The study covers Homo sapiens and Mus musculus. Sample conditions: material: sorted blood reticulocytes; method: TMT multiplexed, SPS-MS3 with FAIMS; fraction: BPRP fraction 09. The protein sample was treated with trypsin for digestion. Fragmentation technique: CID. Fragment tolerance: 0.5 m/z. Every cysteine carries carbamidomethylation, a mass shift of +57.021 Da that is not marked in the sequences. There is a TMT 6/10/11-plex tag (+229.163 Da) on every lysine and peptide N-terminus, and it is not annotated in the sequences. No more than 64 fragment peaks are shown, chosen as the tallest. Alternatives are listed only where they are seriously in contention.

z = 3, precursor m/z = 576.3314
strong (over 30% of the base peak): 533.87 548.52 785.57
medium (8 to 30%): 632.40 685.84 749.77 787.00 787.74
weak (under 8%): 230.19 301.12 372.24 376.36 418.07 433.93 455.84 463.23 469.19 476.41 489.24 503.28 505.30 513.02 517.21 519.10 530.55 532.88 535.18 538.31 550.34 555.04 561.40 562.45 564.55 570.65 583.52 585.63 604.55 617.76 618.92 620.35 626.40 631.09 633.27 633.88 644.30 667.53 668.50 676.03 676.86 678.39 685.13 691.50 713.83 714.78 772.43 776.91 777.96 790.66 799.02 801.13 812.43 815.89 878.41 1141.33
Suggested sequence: AAMEALVVEVSK + a sodium ion in place of a proton (+21.982 Da) (site open)
Confidence in the match: 90%
Also possible: nothing close
Protein's organism: Mus musculus
Precursor neutral mass: 1725.972 Da
Annotation:
| m/z | ion |
|---|---|
| 301.12 | b(1) |
| 376.36 | y(1) |
| 463.23 | y(2) |
| 548.52 | y(8)^2+ |
| 562.45 | y(3) |
| 570.65 | precursor-18^3+ |
| 583.52 | b(9)^2+ |
| 632.40 | b(4) |
| 633.27 | b(4) isotope |
| 678.39 | y(10)^2+ |
| 713.83 | y(11)^2+ |